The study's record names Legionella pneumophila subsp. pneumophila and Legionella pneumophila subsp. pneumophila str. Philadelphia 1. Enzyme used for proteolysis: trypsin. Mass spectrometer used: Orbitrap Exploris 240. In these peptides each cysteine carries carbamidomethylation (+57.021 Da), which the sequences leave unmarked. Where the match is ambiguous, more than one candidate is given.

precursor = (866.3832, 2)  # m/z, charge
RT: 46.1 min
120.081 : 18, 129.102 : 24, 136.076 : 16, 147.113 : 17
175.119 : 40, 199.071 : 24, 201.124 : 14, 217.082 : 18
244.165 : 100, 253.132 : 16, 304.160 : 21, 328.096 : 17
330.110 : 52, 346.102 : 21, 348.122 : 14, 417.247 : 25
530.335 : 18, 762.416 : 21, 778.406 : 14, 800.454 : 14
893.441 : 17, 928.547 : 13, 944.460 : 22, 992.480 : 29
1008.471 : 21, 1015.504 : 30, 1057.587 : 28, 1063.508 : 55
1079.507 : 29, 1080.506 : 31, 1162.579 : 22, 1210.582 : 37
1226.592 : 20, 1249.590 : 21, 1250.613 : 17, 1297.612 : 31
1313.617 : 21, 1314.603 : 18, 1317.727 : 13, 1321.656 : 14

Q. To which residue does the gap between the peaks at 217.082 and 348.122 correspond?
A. A difference of 131.040 is observed; it matches methionine (M), residue mass 131.040.

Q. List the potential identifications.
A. ESMASFADDTM[Oxidation]IIER
How sure: high

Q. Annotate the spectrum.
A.
mz,ion
175.119,y1
304.160,y2
417.247,y3
530.335,y4
778.406,y6
893.441,y7
1008.471,y8
1079.507,y9
1226.592,y10
1313.617,y11
217.082,b2
348.122,b3
1015.504,y9-CH4SO
1162.579,y10-CH4SO
199.071,b2-H2O
330.110,b3-H2O
120.081,immonium F
1080.506,y9 isotope

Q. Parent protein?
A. Biotin carboxylase (lpg1829, Q5ZUG9, Legionella pneumophila), residues 210 to 224.

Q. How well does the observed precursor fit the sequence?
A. The m/z should be 866.3818 in theory, so the error is +1.6 ppm.

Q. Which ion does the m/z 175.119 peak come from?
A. The ion y1 accounts for m/z 175.119: the last residue (R), charge 1+.

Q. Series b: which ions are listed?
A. b2 and b3.